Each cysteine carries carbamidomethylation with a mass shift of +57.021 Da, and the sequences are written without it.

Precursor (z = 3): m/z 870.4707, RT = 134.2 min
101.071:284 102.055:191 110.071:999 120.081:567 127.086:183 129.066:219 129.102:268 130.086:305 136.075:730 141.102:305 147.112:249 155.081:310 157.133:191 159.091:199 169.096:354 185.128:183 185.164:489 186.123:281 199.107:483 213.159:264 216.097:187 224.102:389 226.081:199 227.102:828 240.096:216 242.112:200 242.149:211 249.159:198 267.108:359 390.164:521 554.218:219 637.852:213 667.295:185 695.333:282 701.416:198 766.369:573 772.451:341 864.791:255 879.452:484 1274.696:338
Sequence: VISEHEAILQNTPEYIAAIEQIK
ID confidence: 0.90
Formula: C117H189N29O38 | Calculated mass: 2608.3748 Da | Explained intensity: 70% | Backbone bonds with an ion: 8 of 22 | Observed mass: 2608.390 Da
Interpreted peaks: 101.071 (imm(Q)), 102.055 (imm(E)), 110.071 (imm(H)), 129.102 (y1-H2O), 130.086 (y1-NH3), 136.075 (imm(Y)), 147.112 (y1), 157.133 (int AI-CO), 185.128 (int AI), 185.164 (a2), 199.107 (int TP), 213.159 (b2), 216.097 (int NT), 227.102 (int PE), 242.149 (int LQ), 267.108 (int EH), 390.164 (int PEY), 637.852 (y11^2), 695.333 (b6), 701.416 (y6), 766.369 (b7), 772.451 (y7), 864.791 (precursor-NH3^3), 879.452 (b8), 1274.696 (y11)

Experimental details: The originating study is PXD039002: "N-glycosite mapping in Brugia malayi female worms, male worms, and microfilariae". Species of origin: Brugia malayi. Experimental condition: material: microfilariae; time: microfilariae; treatment: PNGase F deglycosylation in 18O water; extract: total tryptic peptides (no enrichment). The sample was digested using trypsin. Note that the data were acquired on Q Exactive with HCD fragmentation.